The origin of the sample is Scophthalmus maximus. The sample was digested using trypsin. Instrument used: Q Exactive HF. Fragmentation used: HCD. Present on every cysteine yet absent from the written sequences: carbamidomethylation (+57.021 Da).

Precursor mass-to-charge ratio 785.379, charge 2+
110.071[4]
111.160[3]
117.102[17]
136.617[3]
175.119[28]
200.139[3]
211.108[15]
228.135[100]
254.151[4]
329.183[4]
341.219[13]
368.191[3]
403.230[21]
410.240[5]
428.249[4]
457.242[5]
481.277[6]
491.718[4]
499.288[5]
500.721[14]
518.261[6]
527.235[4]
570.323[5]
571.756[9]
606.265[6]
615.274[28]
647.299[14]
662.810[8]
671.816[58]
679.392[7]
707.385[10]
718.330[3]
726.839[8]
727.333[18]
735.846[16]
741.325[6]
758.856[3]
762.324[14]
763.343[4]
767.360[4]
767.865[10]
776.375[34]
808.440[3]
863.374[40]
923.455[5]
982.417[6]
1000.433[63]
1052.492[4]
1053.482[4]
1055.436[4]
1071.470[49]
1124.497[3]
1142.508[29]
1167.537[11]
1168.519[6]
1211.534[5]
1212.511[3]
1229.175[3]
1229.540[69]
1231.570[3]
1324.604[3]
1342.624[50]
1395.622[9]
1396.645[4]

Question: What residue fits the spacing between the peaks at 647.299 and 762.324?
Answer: The gap equals 115.025 and corresponds to aspartate (D), which has a residue mass of 115.027.

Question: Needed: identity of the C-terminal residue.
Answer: Arginine, written R.

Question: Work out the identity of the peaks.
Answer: 175.12 is y1+, 403.23 is y3+, 518.26 is y4+, 647.30 is y5+, 762.32 is y6+, 863.37 is y7+, 1000.43 is y8+, 500.72 is y8++, 1071.47 is y9+, 1142.51 is y10+, 571.76 is y10++, 1229.54 is y11+, 615.27 is y11++, 1342.62 is y12+, 671.82 is y12++, 735.85 is y13++, 228.14 is b2+, 341.22 is b3+, 428.25 is b4+, 499.29 is b5+, 570.32 is b6+, 707.39 is b7+, 923.46 is b9+, 1052.49 is b10+, 1167.54 is b11+, 982.42 is y8-H2O+, 491.72 is y8-H2O++, 527.24 is y9-H2O++, 1124.50 is y10-H2O+, 1211.53 is y11-H2O+, 1212.51 is y11-NH3+, 606.27 is y11-H2O++, 1324.60 is y12-H2O+, 662.81 is y12-H2O++, 726.84 is y13-H2O++, 727.33 is y13-NH3++, 211.11 is b2-NH3+, 410.24 is b4-H2O+, 481.28 is b5-H2O+, 200.14 is a2+, 679.39 is a7+, 776.38 is prec-H2O++, 329.18 is internal QIS, 110.07 is imm. H

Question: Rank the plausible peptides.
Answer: VQISAAHTDEDIDR
Certainty: 0.99

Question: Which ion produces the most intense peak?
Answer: Peak at m/z 228.135, assigned b2+: the first 2 residues (VQ), charge 1+.